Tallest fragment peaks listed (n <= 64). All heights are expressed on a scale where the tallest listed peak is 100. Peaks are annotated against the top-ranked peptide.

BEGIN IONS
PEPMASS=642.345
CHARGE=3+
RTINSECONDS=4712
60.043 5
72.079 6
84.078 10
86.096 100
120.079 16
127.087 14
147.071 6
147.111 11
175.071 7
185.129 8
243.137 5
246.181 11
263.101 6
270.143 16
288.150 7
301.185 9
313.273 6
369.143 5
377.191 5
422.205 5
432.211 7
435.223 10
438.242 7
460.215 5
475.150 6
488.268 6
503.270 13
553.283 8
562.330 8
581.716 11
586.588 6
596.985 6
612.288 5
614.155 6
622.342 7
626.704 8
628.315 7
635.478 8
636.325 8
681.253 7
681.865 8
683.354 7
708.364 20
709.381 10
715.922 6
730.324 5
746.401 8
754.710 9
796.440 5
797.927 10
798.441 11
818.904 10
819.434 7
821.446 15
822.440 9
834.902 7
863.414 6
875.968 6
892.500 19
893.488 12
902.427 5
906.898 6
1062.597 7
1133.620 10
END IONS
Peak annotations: a1 = 60.043, V immonium = 72.079, L/I immonium = 86.096, F immonium = 120.079, y1 = 147.111, b2 = 175.071, internal IA = 185.129, y2 = 246.181, internal FD = 263.101, b3-H2O = 270.143, b3 = 288.150, b8(2+) = 432.211, b4 = 435.223, y8-NH3(2+) = 438.242, precursor-H2O(3+) = 636.325, y6 = 708.364, y15(2+) = 819.434, y7 = 821.446, b8 = 863.414, y16(2+) = 875.968, y8 = 892.500, b9-H2O = 902.427, y10 = 1062.597, y11 = 1133.620
Proposed sequence: SSIFDAK[Carbamyl]AGIALNSNFVK
P(correct): 0.75
Precursor neutral mass: 1924.013 Da

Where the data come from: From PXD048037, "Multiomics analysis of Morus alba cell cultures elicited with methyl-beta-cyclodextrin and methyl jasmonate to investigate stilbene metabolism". The sample was prepared from Morus alba. Sample details: material: suspension culture cells; extract: total protein, phenol extraction, tryptic digest. Proteins were cut into peptides with trypsin. Spectra were recorded on 6550 iFunnel Q-TOF LC/MS using CID fragmentation.